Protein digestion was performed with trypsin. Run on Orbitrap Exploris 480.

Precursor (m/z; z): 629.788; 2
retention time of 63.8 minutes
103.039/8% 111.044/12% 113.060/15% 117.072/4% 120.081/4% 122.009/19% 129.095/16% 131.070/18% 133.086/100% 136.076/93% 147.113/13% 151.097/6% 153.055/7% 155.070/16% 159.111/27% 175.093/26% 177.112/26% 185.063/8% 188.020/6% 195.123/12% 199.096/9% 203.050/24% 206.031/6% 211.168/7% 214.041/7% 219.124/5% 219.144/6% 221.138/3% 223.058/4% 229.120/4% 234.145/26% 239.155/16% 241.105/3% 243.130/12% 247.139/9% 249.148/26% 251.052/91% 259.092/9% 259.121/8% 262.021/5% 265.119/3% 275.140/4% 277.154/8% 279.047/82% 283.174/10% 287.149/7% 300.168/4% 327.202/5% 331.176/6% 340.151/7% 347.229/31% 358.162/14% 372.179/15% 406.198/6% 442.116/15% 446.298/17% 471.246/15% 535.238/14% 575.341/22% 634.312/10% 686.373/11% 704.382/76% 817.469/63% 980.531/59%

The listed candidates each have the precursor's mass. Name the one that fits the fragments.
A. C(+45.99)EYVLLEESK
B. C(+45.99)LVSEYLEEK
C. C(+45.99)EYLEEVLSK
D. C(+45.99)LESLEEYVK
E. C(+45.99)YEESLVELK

Choice C, C(+45.99)EYLEEVLSK.

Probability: 0.99
What each peak is: 147.11 = y1 | 234.15 = y2 | 347.23 = y3 | 446.30 = y4 | 575.34 = y5 | 704.38 = y6 | 817.47 = y7 | 980.53 = y8 | 279.05 = b2 | 686.37 = y6-H2O | 122.01 = a1 | 251.05 = a2 | 229.12 = int. EV | 259.09 = int. EE | 277.15 = int. YL | 340.15 = int. EEV-H2O | 358.16 = int. EEV | 372.18 = int. LEE | 406.20 = int. EYL | 471.25 = int. LEEV | 535.24 = int. EYLE | 136.08 = imm Y